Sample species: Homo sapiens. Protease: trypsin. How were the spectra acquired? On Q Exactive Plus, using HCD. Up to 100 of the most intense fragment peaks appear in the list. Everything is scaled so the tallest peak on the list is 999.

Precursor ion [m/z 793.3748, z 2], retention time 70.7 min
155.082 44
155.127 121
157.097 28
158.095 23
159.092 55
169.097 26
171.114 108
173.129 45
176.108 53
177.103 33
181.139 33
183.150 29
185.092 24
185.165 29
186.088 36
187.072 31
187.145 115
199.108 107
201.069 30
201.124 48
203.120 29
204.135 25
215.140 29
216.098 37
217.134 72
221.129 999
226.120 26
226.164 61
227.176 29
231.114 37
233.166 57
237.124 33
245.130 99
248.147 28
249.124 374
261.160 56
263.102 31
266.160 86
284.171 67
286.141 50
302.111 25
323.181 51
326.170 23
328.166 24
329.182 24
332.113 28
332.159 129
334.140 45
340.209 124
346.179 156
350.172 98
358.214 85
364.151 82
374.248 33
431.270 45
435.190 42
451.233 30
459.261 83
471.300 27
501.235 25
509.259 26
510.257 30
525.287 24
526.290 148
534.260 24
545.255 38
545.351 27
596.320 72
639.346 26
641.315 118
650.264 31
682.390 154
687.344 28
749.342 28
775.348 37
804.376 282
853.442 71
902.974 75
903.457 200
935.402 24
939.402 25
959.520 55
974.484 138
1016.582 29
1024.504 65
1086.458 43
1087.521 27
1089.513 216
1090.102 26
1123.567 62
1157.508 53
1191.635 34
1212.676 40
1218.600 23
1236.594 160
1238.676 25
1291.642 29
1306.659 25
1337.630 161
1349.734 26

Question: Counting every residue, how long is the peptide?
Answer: 13 residues.

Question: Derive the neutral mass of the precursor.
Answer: M = (m/z − 1.00728) × 2 = 1584.735 Da.

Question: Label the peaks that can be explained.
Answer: y(1) +K[Label:13C(6)15N(2)] 155.127, y(2) +A 226.164, y(3) +N 340.209, y(4) +W 526.290, y(5) +D 641.315, y(6) +Y 804.376, y(7) +V 903.457, y(8) +A 974.484, y(9) +D 1089.513, y(9)²⁺ 545.255, y(10) +F 1236.594, y(11) +T 1337.630, b(2) +TF 249.124, b(3) +T 350.172, y(3)-NH3 323.181, y(4)-NH3 509.259, b(2)-H2O 231.114, b(3)-H2O 332.159, a(2) 221.129, internal AV 171.114, internal NA 186.088, internal DA 187.072, internal FD 263.102, internal DAV 286.141, internal FDA 334.140, internal TFD 364.151, internal TFDA 435.190, W immonium 159.092

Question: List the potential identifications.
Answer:
1) TFTFDAVYDWNAK[Label:13C(6)15N(2)] - secure, 99%

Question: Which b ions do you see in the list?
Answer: b2 and b3.

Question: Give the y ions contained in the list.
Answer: y1, y2, y3, y4, y5, y6, y7, y8, y9, y10 and y11.

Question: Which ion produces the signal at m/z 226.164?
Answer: m/z 226.164, ion y(2), the last 2 residues (AK), charge 1+.